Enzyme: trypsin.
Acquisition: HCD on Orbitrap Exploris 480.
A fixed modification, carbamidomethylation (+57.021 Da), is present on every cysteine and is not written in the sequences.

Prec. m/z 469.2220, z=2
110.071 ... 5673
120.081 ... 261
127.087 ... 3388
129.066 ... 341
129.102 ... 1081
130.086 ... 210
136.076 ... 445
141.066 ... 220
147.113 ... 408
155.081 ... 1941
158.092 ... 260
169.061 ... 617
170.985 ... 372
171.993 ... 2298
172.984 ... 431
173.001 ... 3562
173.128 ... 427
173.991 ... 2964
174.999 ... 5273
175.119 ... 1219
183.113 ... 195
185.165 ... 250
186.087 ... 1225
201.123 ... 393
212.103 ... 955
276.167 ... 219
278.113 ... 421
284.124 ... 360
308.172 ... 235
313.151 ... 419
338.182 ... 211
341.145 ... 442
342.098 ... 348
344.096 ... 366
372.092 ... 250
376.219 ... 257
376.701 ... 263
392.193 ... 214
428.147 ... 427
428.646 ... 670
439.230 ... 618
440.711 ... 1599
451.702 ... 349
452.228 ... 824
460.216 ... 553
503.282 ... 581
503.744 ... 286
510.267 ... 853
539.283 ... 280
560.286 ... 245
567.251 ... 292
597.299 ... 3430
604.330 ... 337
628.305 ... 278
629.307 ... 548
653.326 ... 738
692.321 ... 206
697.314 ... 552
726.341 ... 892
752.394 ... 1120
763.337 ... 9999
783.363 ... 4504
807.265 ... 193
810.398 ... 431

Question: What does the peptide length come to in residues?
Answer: Number of residues: 9.

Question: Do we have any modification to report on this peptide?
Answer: None to report.

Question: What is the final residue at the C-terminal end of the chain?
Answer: R = arginine.

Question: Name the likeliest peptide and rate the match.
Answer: GPGESAYTR (prob. 99%)

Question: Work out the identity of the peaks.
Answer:
m/z 127.087: a2
m/z 136.076: imm(Y)
m/z 155.081: b2
m/z 158.092: y1-NH3
m/z 175.119: y1
m/z 212.103: b3
m/z 276.167: y2
m/z 284.124: int PGE
m/z 313.151: a4
m/z 341.145: b4
m/z 439.230: y3
m/z 440.711: y8 2+
m/z 460.216: parent-H2O 2+
m/z 510.267: y4
m/z 597.299: y5
m/z 726.341: y6
m/z 783.363: y7
Probable second peptide in the scan: GQVNYSAAK/2 at m/z 469.24, with y1 147.113, b2 186.087, y4 376.219, y5 539.283, y6 653.326, y7 752.394